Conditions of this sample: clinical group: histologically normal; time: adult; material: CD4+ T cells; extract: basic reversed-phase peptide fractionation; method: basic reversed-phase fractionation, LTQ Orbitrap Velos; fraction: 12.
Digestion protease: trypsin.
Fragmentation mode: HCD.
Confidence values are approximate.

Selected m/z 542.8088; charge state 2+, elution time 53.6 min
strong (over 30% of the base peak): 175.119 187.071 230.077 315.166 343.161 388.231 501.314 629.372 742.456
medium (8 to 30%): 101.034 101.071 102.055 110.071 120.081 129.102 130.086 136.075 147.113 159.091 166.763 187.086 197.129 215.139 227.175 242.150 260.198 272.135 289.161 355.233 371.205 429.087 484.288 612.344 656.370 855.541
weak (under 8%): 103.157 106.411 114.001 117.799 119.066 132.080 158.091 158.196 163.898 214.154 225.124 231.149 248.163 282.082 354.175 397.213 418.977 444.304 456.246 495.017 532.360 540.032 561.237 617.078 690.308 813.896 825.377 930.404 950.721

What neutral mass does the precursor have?
Taking the proton mass 1.00728 off the m/z and then multiplying by 2 gives 1083.603 Da.

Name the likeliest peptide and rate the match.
{"[Carbamyl]-GEILQIVNR": 0.99}

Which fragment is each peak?
742.456 y6, 629.372 y5, 230.077 b2, 501.314 y4, 343.161 b3, 175.119 y1, 315.166 a3, 388.231 y3, 101.034 b1, 242.150 int LQ, 102.055 imm E, 289.161 y2, 355.233 int ILQ, 612.344 y5-NH3, 272.135 y2-NH3, 855.541 y7, 227.175 int IL, 101.071 imm Q, 371.205 y3-NH3, 484.288 y4-NH3, 456.246 b4, 214.154 int LQ-CO, 158.091 y1-NH3

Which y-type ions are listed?
y1, y2, y3, y4, y5, y6 and y7.